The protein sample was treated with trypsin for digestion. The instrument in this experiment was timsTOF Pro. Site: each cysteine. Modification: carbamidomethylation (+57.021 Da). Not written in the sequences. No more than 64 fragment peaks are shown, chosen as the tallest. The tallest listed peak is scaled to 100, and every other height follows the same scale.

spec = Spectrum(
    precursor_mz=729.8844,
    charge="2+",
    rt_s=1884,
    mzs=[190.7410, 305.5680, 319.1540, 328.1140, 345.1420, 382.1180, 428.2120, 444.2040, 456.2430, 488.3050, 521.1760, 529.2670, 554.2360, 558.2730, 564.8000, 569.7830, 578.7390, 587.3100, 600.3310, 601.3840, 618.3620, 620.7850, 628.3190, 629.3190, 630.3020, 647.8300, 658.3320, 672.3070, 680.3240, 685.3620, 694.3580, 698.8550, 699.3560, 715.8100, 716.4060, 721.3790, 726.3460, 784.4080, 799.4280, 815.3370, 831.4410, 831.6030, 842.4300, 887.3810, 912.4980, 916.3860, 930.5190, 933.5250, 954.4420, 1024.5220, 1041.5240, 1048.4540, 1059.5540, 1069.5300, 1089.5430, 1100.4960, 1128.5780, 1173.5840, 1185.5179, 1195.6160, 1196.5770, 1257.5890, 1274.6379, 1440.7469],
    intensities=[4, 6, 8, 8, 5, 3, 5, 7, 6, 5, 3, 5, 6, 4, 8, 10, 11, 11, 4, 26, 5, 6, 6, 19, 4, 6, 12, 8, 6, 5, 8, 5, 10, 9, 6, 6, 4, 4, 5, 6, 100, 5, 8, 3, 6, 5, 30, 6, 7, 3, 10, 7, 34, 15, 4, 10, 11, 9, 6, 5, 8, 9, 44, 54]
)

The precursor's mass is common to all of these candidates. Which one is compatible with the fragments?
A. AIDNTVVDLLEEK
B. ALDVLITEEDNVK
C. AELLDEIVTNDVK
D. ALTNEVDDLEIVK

Answer: D

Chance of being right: 99%
Peak assignments:
y7: 831.4410
y11: 1274.6379
y9: 1059.5540
y8: 930.5190
y5: 601.3840
y11-NH3(2+): 629.3190
y10(2+): 587.3100
b10: 1100.4960
y9-H2O: 1041.5240
y11-NH3: 1257.5890
y10: 1173.5840
b11-NH3: 1196.5770
y12(2+): 694.3580
internal TNEV: 444.2040
b9-NH3: 954.4420
y8-H2O: 912.4980
b6: 628.3190
y6: 716.4060
parent-NH3(2+): 721.3790
y4: 488.3050
y12-H2O(2+): 685.3620
b5: 529.2670
a6: 600.3310